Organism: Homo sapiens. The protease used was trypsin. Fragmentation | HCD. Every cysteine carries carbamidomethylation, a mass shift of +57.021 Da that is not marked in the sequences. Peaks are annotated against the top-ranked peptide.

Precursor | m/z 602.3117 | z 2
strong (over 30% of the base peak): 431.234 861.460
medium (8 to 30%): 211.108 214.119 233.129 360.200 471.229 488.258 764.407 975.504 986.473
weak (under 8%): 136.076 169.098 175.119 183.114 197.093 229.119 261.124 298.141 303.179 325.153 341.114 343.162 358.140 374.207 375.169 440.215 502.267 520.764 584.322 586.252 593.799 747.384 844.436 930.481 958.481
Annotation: 175.119 y1 +R, 303.179 y2 +Q, 360.200 y3 +G, 488.258 y4 +Q, 764.407 y6 +YL, 861.460 y7 +P, 431.234 y7^2+, 975.504 y8 +N, 229.119 b2 +[Acetyl]-SV, 343.162 b3 +N, 440.215 b4 +P, 471.229 y4-17, 584.322 y5-17, 747.384 y6-17, 958.481 y8-17, 211.108 b2-18, 325.153 b3-18, 586.252 b5-17, 593.799 parent-17^2+, 214.119 VN internal, 233.129 PY-28 internal, 261.124 PY internal, 374.207 PYL internal, 375.169 NPY internal, 502.267 PYLQ internal, 136.076 immonium Y
Rank 1: [Acetyl]-SVNPYLQGQR
Match confidence: 99%
Precursor error: +3.7 ppm; Matched intensity: 89%; Backbone bonds with an ion: 7 of 9; Protein match: Neuroendocrine protein 7B2 (SCG5, P05408); Organism: Homo sapiens; Order not fixed by the main ion series: S1-V2, Y5-L6